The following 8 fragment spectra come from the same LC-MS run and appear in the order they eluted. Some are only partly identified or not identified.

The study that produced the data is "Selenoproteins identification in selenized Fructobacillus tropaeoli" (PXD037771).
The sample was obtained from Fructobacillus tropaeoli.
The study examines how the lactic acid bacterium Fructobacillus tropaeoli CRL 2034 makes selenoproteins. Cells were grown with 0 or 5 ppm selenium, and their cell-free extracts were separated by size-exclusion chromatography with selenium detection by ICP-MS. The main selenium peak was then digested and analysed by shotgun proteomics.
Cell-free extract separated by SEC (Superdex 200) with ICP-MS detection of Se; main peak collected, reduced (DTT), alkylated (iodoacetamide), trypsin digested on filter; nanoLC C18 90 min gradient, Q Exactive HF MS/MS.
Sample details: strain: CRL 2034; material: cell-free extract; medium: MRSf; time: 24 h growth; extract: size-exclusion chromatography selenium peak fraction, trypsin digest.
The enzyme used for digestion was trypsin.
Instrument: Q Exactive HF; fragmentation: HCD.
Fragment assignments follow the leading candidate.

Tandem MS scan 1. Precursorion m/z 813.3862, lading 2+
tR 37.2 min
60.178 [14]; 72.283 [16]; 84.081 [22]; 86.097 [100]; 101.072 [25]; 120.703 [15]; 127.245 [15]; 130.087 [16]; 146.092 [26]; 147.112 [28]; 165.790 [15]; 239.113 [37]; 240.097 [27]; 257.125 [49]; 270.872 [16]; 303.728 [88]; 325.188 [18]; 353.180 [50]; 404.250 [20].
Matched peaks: 84.081 is K-NH3 immonium, 86.097 is L/I immonium, 101.072 is a1, 130.087 is y1-NH3, 147.112 is y1, 239.113 is b2-H2O, 240.097 is b2-NH3, 257.125 is b2, 353.180 is b3-NH3, 404.250 is y3
Candidate: QQIADSTSEFDKEK
How sure: low, 60%
Could also be: none

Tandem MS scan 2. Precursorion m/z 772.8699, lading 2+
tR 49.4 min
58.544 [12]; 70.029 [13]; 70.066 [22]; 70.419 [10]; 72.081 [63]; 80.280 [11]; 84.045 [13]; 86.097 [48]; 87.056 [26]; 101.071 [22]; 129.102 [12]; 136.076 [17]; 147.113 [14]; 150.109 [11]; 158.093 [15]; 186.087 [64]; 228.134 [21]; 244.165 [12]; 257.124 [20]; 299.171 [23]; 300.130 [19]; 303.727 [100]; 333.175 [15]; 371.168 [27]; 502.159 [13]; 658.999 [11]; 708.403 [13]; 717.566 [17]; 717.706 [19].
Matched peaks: 70.066 is P immonium, 84.045 is E-H2O immonium, 86.097 is L/I immonium, 87.056 is a1, 129.102 is y1-H2O, 147.113 is y1, 158.093 is a2, 186.087 is b2, 257.124 is int(ANA), 300.130 is b3, 333.175 is y3, 371.168 is b4
Candidate: NANAAIEGM(+15.99)NPLADK
How sure: high, 90%
Could also be: none
Modifications: oxidation on M9
Molecular formula: C63H105N19O24S
Mass error: -3.1 ppm
Species: Fructobacillus tropaeoli

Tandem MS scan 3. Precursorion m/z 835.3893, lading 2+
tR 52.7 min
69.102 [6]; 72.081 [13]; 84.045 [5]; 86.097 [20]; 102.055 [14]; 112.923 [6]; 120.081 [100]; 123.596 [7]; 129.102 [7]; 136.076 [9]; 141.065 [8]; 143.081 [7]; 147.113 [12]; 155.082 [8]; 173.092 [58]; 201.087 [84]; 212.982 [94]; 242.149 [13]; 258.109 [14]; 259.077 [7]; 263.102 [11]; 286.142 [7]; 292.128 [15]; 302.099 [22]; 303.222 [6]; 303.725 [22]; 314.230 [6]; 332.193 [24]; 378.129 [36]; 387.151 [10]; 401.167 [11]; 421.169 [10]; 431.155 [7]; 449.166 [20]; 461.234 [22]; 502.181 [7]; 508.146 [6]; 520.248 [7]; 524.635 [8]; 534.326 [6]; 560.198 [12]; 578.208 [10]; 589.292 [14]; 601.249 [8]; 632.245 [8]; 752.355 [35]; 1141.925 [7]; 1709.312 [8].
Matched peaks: 72.081 is V immonium, 84.045 is E-H2O immonium, 102.055 is E immonium, 120.081 is F immonium, 129.102 is y1-H2O, 136.076 is Y immonium, 147.113 is y1, 173.092 is a2, 201.087 is b2, 242.149 is int(AVA), 258.109 is int(QE), 263.102 is int(FD), 292.128 is int(YQ), 302.099 is int(DDA), 332.193 is y3, 378.129 is int(FDD), 401.167 is int(DDAV), 421.169 is int(YQE), 449.166 is int(FDDA), 461.234 is y4, 560.198 is b5-H2O, 578.208 is b5, 589.292 is y5, 752.355 is y6
Candidate: AEFDDAVAVYQENAK
How sure: very high, 99%
Could also be: none
Modifications: none
Molecular formula: C73H108N18O27
Mass error: +0.5 ppm
Species: Fructobacillus tropaeoli

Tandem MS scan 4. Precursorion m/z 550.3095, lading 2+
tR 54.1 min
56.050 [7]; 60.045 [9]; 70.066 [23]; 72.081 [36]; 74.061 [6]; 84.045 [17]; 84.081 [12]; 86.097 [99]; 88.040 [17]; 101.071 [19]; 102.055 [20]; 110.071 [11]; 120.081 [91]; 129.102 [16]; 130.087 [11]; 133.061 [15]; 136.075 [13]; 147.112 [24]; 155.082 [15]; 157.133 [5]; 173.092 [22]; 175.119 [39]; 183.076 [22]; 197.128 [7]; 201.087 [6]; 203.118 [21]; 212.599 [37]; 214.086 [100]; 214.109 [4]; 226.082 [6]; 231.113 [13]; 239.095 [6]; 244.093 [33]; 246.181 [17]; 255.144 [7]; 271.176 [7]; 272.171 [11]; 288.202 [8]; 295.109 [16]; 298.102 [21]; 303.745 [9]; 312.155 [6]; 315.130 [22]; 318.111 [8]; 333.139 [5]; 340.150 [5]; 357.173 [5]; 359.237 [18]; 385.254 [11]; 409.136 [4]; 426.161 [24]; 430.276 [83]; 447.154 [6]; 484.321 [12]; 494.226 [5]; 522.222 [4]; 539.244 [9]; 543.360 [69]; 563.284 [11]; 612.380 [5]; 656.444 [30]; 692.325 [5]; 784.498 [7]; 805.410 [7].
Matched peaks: 84.045 is E-H2O immonium, 86.097 is L/I immonium, 88.040 is D immonium, 101.071 is Q immonium, 102.055 is a1, 173.092 is a2, 175.119 is y1, 183.076 is b2-H2O, 201.087 is b2, 271.176 is y2-NH3, 288.202 is y2, 298.102 is b3-H2O, 315.130 is int(ADQ), 357.173 is int(DQL), 359.237 is y3, 426.161 is b4-H2O, 430.276 is y4, 539.244 is b5-H2O, 543.360 is y5, 656.444 is y6, 784.498 is y7
Candidate: EADQLIAAIR
How sure: very high, 99%
Could also be: none
Modifications: none
Molecular formula: C47H82N14O16
Mass error: +1.0 ppm
Species: Fructobacillus tropaeoli

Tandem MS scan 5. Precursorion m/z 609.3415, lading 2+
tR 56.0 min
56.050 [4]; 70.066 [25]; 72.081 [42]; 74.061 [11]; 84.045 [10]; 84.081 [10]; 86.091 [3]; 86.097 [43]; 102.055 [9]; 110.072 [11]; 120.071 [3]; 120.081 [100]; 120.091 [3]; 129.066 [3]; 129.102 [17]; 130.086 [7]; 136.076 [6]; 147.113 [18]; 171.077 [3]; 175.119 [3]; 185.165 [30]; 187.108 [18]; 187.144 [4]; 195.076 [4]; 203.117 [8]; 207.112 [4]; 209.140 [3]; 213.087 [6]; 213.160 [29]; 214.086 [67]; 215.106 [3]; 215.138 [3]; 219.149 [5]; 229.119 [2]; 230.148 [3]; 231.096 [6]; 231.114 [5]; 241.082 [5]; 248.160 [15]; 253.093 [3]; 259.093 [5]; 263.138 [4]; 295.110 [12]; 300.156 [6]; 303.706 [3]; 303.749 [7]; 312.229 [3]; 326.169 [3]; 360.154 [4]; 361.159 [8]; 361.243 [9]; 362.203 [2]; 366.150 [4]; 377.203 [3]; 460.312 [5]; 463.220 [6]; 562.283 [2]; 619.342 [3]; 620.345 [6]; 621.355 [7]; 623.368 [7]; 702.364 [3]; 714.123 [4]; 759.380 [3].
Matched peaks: 70.066 is P immonium, 72.081 is V immonium, 74.061 is T immonium, 84.045 is E-H2O immonium, 84.081 is K-NH3 immonium, 86.097 is L/I immonium, 102.055 is E immonium, 120.081 is F immonium, 129.102 is y1-H2O, 130.086 is y1-NH3, 147.113 is y1, 185.165 is a2, 213.087 is int(ET-H2O), 213.160 is b2, 229.119 is int(EV), 230.148 is y2-H2O, 231.096 is int(ET), 248.160 is y2, 312.229 is b3, 326.169 is int(PEV), 377.203 is y3, 702.364 is y6, 759.380 is y7
Candidate: VLVFGPEVETK
How sure: very high, 99%
Could also be: none
Modifications: none
Molecular formula: C57H92N12O17
Mass error: -1.6 ppm

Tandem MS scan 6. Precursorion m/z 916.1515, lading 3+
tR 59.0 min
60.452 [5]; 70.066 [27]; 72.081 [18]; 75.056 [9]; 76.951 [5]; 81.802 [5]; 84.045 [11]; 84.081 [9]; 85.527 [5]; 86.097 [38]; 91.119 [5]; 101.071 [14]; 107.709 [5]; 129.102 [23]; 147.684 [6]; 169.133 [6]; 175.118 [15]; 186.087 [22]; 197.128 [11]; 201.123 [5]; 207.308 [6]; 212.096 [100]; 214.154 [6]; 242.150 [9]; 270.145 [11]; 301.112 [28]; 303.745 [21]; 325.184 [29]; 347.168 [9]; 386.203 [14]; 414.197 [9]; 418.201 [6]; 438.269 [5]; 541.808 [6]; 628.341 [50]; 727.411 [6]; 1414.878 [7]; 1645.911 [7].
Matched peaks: 70.066 is P immonium, 72.081 is V immonium, 84.045 is E-H2O immonium, 84.081 is K-NH3 immonium, 86.097 is L/I immonium, 101.071 is Q immonium, 175.118 is y1, 186.087 is b2, 242.150 is int(LAG), 270.145 is int(PAT), 301.112 is b3, 325.184 is int(PVQ), 347.168 is y3, 386.203 is a4, 414.197 is b4, 418.201 is y4, 438.269 is int(PVQI), 628.341 is y6, 727.411 is y7
Candidate: GQDIDAAKPATPVQITGLNEVPLAGDR
How sure: high, 90%
Could also be: none
Modifications: none
Molecular formula: C118H196N34O41
Mass error: +1.1 ppm
Species: Fructobacillus tropaeoli

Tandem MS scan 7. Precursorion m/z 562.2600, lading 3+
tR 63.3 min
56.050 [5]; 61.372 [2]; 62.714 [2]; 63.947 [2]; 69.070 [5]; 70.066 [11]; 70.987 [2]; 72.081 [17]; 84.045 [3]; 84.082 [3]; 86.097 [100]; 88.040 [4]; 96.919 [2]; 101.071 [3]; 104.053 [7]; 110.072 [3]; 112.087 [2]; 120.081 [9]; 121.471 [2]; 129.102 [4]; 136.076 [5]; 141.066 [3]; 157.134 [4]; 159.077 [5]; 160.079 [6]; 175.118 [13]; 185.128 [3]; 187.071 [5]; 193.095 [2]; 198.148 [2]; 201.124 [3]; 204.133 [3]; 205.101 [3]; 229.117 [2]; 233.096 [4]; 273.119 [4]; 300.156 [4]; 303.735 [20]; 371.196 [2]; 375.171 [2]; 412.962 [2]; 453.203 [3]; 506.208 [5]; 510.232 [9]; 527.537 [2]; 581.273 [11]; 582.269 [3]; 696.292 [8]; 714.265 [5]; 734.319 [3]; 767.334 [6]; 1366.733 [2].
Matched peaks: 86.097 is L/I immonium, 88.040 is D immonium, 104.053 is M immonium, 112.087 is R-NH3 immonium, 136.076 is Y immonium, 157.134 is int(AI-CO), 159.077 is int(DA-CO), 175.118 is y1, 185.128 is int(AI), 187.071 is int(DA), 201.124 is int(ID-CO), 205.101 is a2, 229.117 is int(ID), 233.096 is b2, 273.119 is y2-NH3, 300.156 is int(AID), 375.171 is y7-H2O++, 453.203 is y3, 506.208 is b5, 510.232 is y4, 581.273 is y5, 696.292 is y6, 734.319 is b7, 767.334 is y7
Candidate: MTMAAIDAIADAGYDR
How sure: very high, 99%
Could also be: none
Modifications: none
Molecular formula: C70H113N19O25S2
Mass error: -0.9 ppm
Species: Fructobacillus tropaeoli

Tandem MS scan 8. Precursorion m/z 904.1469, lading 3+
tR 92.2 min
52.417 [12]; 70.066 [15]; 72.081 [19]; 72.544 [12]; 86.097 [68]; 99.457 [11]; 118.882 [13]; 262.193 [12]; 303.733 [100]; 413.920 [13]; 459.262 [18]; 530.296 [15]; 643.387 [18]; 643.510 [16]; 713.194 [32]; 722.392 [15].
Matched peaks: 72.081 is V immonium, 86.097 is L/I immonium, 459.262 is y4, 530.296 is y5, 643.387 is y6
Candidate: VAVNDELGALEDSLTQALDLLAVQGR
How sure: low, 60%
Could also be: none